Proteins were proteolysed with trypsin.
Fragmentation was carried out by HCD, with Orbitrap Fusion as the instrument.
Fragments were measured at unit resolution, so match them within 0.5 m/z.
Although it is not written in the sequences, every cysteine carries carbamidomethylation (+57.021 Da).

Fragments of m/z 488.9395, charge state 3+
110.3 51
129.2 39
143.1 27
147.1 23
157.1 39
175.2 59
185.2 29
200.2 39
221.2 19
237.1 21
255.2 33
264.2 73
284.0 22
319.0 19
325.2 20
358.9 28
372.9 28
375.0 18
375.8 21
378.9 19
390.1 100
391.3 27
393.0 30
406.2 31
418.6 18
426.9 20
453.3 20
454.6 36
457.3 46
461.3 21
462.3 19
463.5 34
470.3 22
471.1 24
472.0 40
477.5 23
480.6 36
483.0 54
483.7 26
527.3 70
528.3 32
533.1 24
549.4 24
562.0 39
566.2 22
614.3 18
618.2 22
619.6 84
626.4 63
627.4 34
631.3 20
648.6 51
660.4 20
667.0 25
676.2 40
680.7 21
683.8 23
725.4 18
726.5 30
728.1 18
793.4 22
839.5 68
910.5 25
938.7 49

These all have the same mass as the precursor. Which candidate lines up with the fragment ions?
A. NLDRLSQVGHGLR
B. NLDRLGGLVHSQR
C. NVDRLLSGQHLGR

It is B, NLDRLGGLVHSQR.

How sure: 0.99
Explained peaks: 175.2 (y1) | 390.1 (y3) | 527.3 (y4) | 264.2 (y4++) | 626.4 (y5) | 562.0 (y10++) | 619.6 (y11++) | 676.2 (y12++) | 726.5 (b7) | 839.5 (b8) | 938.7 (b9) | 667.0 (y12-H2O++) | 325.2 (b3-H2O) | 200.2 (a2) | 483.0 (p-H2O+++) | 110.3 (imm H) | 391.3 (y3 isotope) | 528.3 (y4 isotope) | 627.4 (y5 isotope)